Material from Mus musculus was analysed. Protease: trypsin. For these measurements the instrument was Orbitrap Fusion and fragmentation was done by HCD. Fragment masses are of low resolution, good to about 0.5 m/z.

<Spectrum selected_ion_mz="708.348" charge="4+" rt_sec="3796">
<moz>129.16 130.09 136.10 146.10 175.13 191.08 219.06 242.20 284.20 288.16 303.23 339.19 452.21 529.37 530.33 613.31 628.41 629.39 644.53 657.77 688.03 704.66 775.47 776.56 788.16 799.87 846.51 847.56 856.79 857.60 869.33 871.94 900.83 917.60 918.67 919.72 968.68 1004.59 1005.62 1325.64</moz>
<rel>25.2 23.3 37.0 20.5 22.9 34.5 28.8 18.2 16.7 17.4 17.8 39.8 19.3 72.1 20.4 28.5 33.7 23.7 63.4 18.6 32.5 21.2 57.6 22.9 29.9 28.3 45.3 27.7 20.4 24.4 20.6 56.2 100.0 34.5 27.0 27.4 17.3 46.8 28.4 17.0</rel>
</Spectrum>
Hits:
1. MSSEMQSLHSPLQSPWSAAFVPEKR [99%]
Molecular formula: C124H192N34O38S2; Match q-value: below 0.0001; Taxon: Mus musculus; Measured neutral mass: 2829.363 Da; Order not fixed by the main ion series: M1-S2, S3-S10, P11-Q13, P15-W16, P22-E23
Peak assignments:
175.13,y1
191.08,a2
219.06,b2
288.16,b3-H2O
303.23,y2
529.37,y4
530.33,y4 isotope
628.41,y5
644.53,y11^2
688.03,y12^2
775.47,y6
776.56,y6 isotope
846.51,y7
847.56,y7 isotope
856.79,y15^2
900.83,y16^2 or y24^3
917.60,y8
1004.59,y9
1005.62,y9 isotope